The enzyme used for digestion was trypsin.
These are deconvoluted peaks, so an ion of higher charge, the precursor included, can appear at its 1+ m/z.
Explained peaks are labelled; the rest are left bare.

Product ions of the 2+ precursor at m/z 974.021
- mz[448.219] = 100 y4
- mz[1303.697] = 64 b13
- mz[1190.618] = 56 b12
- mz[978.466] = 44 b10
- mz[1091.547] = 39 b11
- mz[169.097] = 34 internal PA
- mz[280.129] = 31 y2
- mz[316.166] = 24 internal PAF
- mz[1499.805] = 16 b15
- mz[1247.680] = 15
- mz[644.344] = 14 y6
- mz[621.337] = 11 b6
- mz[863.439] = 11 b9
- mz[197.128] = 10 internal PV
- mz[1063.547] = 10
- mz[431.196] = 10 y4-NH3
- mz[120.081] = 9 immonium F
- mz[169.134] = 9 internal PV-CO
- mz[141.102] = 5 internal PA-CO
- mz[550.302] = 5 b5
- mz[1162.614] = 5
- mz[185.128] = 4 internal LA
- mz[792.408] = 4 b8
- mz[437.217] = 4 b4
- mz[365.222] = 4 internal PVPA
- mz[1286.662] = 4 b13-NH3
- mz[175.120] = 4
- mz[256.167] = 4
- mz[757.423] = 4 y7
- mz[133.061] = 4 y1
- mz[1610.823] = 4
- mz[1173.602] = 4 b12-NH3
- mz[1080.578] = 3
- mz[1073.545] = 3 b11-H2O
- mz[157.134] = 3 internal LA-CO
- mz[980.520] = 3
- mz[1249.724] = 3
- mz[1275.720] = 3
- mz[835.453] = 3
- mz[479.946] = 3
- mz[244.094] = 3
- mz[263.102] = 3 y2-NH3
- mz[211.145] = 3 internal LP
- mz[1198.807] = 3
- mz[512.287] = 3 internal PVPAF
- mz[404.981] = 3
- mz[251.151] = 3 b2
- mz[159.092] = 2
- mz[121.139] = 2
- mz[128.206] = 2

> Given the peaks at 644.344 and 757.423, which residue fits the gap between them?
gap=113.079; residue=leucine or isoleucine (L/I); residue mass=113.084

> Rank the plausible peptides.
HLADLAGNADIVLPVPAFN - secure

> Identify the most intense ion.
The signal at m/z 448.219 is annotated y4: the last 4 residues (PAFN), charge 1+.

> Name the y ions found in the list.
y1, y2, y4, y6 and y7.

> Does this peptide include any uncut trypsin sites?
There are none.

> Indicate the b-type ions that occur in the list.
b2, b4, b5, b6, b8, b9, b10, b11, b12, b13 and b15.